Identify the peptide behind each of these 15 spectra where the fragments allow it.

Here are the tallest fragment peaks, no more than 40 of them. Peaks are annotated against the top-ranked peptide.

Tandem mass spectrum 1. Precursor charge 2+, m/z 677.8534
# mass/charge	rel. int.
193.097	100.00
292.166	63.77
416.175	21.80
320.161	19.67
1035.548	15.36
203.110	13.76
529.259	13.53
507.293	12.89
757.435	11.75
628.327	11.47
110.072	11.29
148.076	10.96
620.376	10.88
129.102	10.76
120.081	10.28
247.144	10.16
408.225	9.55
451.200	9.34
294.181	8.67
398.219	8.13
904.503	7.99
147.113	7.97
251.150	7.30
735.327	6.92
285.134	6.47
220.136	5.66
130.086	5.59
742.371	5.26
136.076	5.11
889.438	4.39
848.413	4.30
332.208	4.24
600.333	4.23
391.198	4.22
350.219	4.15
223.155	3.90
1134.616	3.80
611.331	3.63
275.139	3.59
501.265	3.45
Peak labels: 147.113 y1 | 294.181 y2 | 408.225 y3 | 507.293 y4 | 620.376 y5 | 757.435 y6 | 904.503 y7 | 1035.548 y8 | 1134.616 y9 | 320.161 b2 | 451.200 b3 | 735.327 b5 | 848.413 b6 | 129.102 y1-H2O | 130.086 y1-NH3 | 391.198 y3-NH3 | 193.097 a1 | 292.166 a2 | 223.155 internal HL-CO | 251.150 internal HL | 285.134 internal FH | 350.219 internal HLV | 398.219 internal FHL | 416.175 internal MFH | 529.259 internal MFHL | 110.072 H immonium | 120.081 F immonium | 136.076 Y immonium
Putative peptide: [Carbamidomethyl]-YVMFHLVNFK - fairly high
Mass error: +1.4 ppm
Matched intensity: 83%
Measured neutral mass: 1353.692 Da

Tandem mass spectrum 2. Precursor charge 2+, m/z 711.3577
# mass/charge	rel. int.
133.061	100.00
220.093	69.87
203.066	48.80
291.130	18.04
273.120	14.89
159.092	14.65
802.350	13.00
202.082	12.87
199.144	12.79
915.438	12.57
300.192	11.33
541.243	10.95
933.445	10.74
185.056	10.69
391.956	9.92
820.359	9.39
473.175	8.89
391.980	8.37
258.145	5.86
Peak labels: 133.061 y1 | 220.093 y2 | 291.130 y3 | 820.359 b7 | 933.445 b8 | 202.082 y2-H2O | 203.066 y2-NH3 | 273.120 y3-H2O | 802.350 b7-H2O | 915.438 b8-H2O | 199.144 internal VV | 258.145 internal VAS | 300.192 internal SIV | 473.175 internal NGDW | 159.092 W immonium
Putative peptide: LNGDWFSIVVASN - fairly high
Mass error: +1.5 ppm
Matched intensity: 90%
Measured neutral mass: 1420.701 Da
Cleavage: one end was not made by the enzyme

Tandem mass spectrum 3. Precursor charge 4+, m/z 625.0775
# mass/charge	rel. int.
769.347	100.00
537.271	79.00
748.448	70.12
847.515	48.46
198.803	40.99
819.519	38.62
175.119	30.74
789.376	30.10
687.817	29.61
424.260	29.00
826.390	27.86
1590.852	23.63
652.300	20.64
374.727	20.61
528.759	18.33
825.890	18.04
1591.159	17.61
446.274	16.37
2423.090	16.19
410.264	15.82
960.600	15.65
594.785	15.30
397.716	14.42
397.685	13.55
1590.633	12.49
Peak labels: 175.119 y1 | 789.376 y7 | 537.271 y9++ | 594.785 y10++ | 652.300 y11++ | 687.817 y12++ | 769.347 y13++ | 825.890 y14++ | 748.448 b7 | 374.727 b7++ | 847.515 b8 | 960.600 b9 | 528.759 y9-NH3++ | 819.519 a8 | 826.390 y14++ 13C
Putative peptide: LGRPPINVIYADDQRPSEVSDR - fairly high
Mass error: +3.5 ppm
Matched intensity: 74%
Organism: Rattus norvegicus
Measured neutral mass: 2496.281 Da
Cleavage: one end was not made by the enzyme

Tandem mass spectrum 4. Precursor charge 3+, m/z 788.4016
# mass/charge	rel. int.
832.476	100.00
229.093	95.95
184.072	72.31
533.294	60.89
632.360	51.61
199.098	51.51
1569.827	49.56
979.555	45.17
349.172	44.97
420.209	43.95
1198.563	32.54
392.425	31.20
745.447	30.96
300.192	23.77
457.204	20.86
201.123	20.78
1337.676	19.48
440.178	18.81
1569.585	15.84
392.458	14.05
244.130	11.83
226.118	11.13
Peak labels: 349.172 y3 | 420.209 y4 | 533.294 y5 | 632.360 y6 | 745.447 y7 | 832.476 y8 | 979.555 y9 | 1337.676 y12 | 229.093 b2 | 457.204 b4 | 1198.563 b11 | 244.130 y2-H2O | 440.178 b4-NH3 | 201.123 internal SI | 300.192 internal SIV
Putative peptide: [Carbamidomethyl]-GNLDVDKLNGDWFSIVLASDK - low
Measured neutral mass: 2362.183 Da

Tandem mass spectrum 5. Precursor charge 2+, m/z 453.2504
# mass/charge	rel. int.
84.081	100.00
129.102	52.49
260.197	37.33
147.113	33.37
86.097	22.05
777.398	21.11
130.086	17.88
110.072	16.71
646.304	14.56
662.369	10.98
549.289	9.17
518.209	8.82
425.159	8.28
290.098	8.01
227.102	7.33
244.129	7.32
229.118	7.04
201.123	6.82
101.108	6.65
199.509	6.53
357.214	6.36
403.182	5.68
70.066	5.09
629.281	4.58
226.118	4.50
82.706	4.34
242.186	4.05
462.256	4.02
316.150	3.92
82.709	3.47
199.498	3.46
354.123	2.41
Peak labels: 147.113 y1 | 260.197 y2 | 462.256 y4 | 549.289 y5 | 662.369 y6 | 777.398 y7 | 244.129 b2 | 357.214 b3 | 646.304 b6 | 129.102 y1-H2O | 130.086 y1-NH3 | 242.186 y2-H2O | 226.118 b2-H2O | 227.102 b2-NH3 | 629.281 b6-NH3 | 101.108 a1 | 201.123 internal LS | 229.118 internal DL | 290.098 internal SSD | 316.150 internal DLS | 403.182 internal DLSS | 84.081 K-NH3 immonium | 86.097 L/I immonium
Putative peptide: KDLSSDIK - high
Mass error: -0.3 ppm
Matched intensity: 87%
Measured neutral mass: 904.486 Da
Cleavage: one end was not made by the enzyme

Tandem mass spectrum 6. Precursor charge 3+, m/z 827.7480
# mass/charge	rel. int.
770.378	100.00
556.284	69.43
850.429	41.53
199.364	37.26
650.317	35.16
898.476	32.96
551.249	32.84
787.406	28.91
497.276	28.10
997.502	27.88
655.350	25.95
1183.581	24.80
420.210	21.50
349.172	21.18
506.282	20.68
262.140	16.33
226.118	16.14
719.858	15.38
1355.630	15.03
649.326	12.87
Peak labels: 262.140 y2 | 349.172 y3 | 420.210 y4 | 551.249 y5 | 650.317 y6 | 850.429 y8 | 997.502 y9 | 1183.581 y10 | 1355.630 y12 | 556.284 b5 | 655.350 b6 | 770.378 b7 | 898.476 b8 | 506.282 b9++ | 649.326 b12++ | 497.276 b9-H2O++
Putative peptide: RGNLDVDKLNGDWFSIVMASDK with an M+1 precursor - high
Matched intensity: 84%
Measured neutral mass: 2480.222 Da (M+1 peak)

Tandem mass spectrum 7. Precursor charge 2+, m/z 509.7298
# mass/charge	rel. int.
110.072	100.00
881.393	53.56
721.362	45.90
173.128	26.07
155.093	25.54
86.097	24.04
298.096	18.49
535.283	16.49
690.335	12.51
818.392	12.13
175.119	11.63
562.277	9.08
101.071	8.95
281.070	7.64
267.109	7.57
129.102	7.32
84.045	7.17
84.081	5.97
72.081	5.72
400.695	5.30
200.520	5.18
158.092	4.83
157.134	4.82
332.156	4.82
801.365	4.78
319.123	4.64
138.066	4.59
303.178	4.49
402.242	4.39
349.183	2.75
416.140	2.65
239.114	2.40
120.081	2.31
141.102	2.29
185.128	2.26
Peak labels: 175.119 y1 | 349.183 y3 | 535.283 y5 | 721.362 y6 | 881.393 y7 | 298.096 b2 | 158.092 y1-NH3 | 332.156 y3-NH3 | 72.081 V immonium | 110.072 H immonium
Putative peptide: HC[Carbamidomethyl]WSVSSR - high
Mass error: -0.0 ppm
Matched intensity: 56%
Organism: Rattus norvegicus
Measured neutral mass: 1017.445 Da
Cleavage: one end was not made by the enzyme

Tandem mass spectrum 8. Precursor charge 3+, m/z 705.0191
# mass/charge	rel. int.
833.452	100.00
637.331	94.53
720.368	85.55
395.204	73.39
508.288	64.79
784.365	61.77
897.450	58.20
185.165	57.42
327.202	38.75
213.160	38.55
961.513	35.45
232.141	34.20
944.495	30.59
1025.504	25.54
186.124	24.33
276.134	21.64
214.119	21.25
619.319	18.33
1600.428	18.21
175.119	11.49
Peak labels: 175.119 y1 | 232.141 y2 | 395.204 y3 | 508.288 y4 | 637.331 y5 | 784.365 y6 | 897.450 y7 | 1025.504 y8 | 213.160 b2 | 327.202 b3 | 619.319 y5-H2O | 720.368 y6-CH4SO | 833.452 y7-CH4SO | 961.513 y8-CH4SO | 185.165 a2 | 186.124 internal VN-CO | 214.119 internal VN | 276.134 internal FQ
Putative peptide: LVNVNNGETFQLM[Oxidation]ELYGR - high
Mass error: +2.1 ppm
Matched intensity: 95%
Organism: Rattus norvegicus
Measured neutral mass: 2112.035 Da
Cleavage: one end was not made by the enzyme

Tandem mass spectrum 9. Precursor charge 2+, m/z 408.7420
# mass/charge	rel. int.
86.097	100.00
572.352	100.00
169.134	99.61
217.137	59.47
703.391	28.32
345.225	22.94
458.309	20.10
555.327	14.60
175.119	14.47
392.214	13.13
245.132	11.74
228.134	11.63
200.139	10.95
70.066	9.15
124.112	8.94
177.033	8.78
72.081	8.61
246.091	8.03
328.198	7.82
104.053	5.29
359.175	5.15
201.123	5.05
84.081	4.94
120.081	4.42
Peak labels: 175.119 y1 | 345.225 y3 | 458.309 y4 | 572.352 y5 | 703.391 y6 | 245.132 b2 | 359.175 b3 | 328.198 y3-NH3 | 555.327 y5-NH3 | 217.137 a2 | 200.139 internal NL-CO | 228.134 internal NL | 246.091 internal MN | 86.097 L/I immonium | 104.053 M immonium
Putative peptide: LMNLLGR - high
Mass error: +0.9 ppm
Matched intensity: 72%
Organism: Rattus norvegicus
Measured neutral mass: 815.469 Da
Cleavage: one end was not made by the enzyme

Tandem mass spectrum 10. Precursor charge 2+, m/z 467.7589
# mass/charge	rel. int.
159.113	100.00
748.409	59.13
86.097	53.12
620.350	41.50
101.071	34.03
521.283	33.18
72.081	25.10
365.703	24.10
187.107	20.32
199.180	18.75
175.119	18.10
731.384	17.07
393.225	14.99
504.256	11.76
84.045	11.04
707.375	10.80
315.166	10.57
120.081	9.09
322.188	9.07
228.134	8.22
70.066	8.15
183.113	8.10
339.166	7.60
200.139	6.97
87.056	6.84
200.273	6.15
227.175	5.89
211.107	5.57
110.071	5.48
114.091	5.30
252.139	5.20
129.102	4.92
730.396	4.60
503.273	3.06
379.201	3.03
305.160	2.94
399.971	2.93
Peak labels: 175.119 y1 | 322.188 y2 | 393.225 y3 | 521.283 y4 | 620.350 y5 | 748.409 y6 | 187.107 b2 | 315.166 b3 | 305.160 y2-NH3 | 503.273 y4-H2O | 504.256 y4-NH3 | 731.384 y6-NH3 | 159.113 a2 | 200.139 internal VQ-CO | 228.134 internal VQ | 72.081 V immonium | 84.045 Q-NH3 immonium | 101.071 Q immonium | 120.081 F immonium
Putative peptide: SVQVQAFR - high
Mass error: +0.0 ppm
Matched intensity: 70%
Organism: Rattus norvegicus
Measured neutral mass: 933.503 Da
Cleavage: one end was not made by the enzyme

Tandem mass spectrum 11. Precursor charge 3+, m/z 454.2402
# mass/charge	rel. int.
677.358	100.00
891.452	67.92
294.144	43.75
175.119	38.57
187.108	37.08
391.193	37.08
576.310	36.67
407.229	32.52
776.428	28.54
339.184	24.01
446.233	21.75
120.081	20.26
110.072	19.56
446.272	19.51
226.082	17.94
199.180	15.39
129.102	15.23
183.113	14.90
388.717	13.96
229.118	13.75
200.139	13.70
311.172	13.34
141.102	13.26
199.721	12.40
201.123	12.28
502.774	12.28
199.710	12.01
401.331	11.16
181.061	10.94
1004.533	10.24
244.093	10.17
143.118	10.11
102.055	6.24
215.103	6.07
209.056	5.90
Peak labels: 175.119 y1 | 391.193 y3 | 576.310 y4 | 677.358 y5 | 339.184 y5++ | 776.428 y6 | 388.717 y6++ | 891.452 y7 | 446.233 y7++ | 1004.533 y8 | 502.774 y8++ | 244.093 b2 | 226.082 b2-H2O | 102.055 a1 | 183.113 internal VT-H2O | 187.108 internal DV-CO | 201.123 internal VT | 215.103 internal DV | 229.118 internal ID
Putative peptide: ENIIDVTK[Carbamidomethyl]TDR - medium
Measured neutral mass: 1359.699 Da

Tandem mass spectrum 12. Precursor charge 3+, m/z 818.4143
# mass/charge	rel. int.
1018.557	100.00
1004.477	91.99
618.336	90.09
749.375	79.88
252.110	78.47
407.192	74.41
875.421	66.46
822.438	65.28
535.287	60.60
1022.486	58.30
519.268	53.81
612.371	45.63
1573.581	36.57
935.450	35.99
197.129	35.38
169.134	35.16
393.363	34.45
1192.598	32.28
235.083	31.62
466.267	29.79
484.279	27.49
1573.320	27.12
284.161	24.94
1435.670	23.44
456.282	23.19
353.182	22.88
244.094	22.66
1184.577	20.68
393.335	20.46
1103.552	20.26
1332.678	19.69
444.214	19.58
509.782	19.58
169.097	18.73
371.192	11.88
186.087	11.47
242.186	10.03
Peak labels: 407.192 y4 | 535.287 y5 | 822.438 y8 | 1018.557 y10 | 509.782 y10++ | 1332.678 y13 | 252.110 b2 | 519.268 b5 | 618.336 b6 | 749.375 b7 | 935.450 b8 | 1022.486 b9 | 1192.598 b11 | 1435.670 b13 | 235.083 b2-NH3 | 1004.477 b9-H2O | 1103.552 b10-H2O | 169.097 internal PA | 169.134 internal PV-CO | 186.087 internal AN | 197.129 internal PV | 242.186 internal LK | 244.094 internal NE | 284.161 internal PVS | 371.192 internal PVSS | 484.279 internal PVSSL | 612.371 internal PVSSLK
Putative peptide: NHPAVVMWSVANEPVSSLKPAGY - high
Mass error: +0.1 ppm
Matched intensity: 80%
Organism: Rattus norvegicus
Measured neutral mass: 2452.221 Da
Cleavage: one end was not made by the enzyme

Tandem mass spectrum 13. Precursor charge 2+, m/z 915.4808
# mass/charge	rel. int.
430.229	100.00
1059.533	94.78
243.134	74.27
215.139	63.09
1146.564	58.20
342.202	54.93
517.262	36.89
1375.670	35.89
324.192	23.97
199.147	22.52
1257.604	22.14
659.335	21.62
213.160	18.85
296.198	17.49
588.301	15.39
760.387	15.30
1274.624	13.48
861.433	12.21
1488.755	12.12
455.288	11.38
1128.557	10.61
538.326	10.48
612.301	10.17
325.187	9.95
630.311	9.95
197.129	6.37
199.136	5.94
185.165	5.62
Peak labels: 430.229 y4 | 517.262 y5 | 588.301 y6 | 659.335 y7 | 760.387 y8 | 861.433 y9 | 1059.533 y11 | 1146.564 y12 | 1274.624 y13 | 1375.670 y14 | 1488.755 y15 | 243.134 b2 | 342.202 b3 | 455.288 b4 | 1128.557 y12-H2O | 1257.604 y13-NH3 | 324.192 b3-H2O | 538.326 b5-H2O | 215.139 a2 | 185.165 internal IV-CO | 213.160 internal IV
Putative peptide: EIVLTQSPTTTAASPGEK - high
Mass error: +2.9 ppm
Matched intensity: 90%
Organism: Rattus norvegicus
Measured neutral mass: 1828.947 Da
Cleavage: one end was not made by the enzyme

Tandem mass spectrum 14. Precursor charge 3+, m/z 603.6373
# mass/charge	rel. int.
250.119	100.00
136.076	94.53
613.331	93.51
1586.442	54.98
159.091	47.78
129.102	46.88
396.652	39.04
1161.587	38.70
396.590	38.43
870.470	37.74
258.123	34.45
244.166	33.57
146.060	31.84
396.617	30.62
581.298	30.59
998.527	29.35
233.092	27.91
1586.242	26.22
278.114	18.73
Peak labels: 244.166 y2 | 613.331 y6 | 870.470 y8 | 998.527 y9 | 1161.587 y10 | 581.298 y10++ | 278.114 b2 | 129.102 y1-H2O | 250.119 a2 | 258.123 internal AW | 136.076 Y immonium | 159.091 W immonium
Putative peptide: NYLAWYQQ[Deamidated]KPGQSPK - fairly high or NYLAWYQ[Deamidated]QKPGQSPK - very low
The doubt is over which residue is modified.
Mass error: +0.4 ppm
Matched intensity: 71%
Measured neutral mass: 1807.890 Da

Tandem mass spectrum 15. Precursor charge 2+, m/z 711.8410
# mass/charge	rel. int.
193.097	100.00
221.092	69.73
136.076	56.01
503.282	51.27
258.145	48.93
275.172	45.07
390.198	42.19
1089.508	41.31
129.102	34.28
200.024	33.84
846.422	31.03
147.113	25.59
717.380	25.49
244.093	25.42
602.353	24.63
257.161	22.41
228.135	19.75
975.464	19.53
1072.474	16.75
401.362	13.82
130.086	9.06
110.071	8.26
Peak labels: 147.113 y1 | 275.172 y2 | 390.198 y3 | 503.282 y4 | 602.353 y5 | 717.380 y6 | 846.422 y7 | 975.464 y8 | 1089.508 y9 | 221.092 b2 | 129.102 y1-H2O | 130.086 y1-NH3 | 257.161 y2-H2O | 258.145 y2-NH3 | 1072.474 y9-NH3 | 193.097 a2 | 228.135 internal LN | 244.093 internal NE | 136.076 Y immonium
Putative peptide: GYLNEEDVLDQK - high
Mass error: +0.0 ppm
Matched intensity: 93%
Organism: Rattus norvegicus
Measured neutral mass: 1421.667 Da
Cleavage: one end was not made by the enzyme

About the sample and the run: The sample analysed here came from Rattus norvegicus. Digested with trypsin.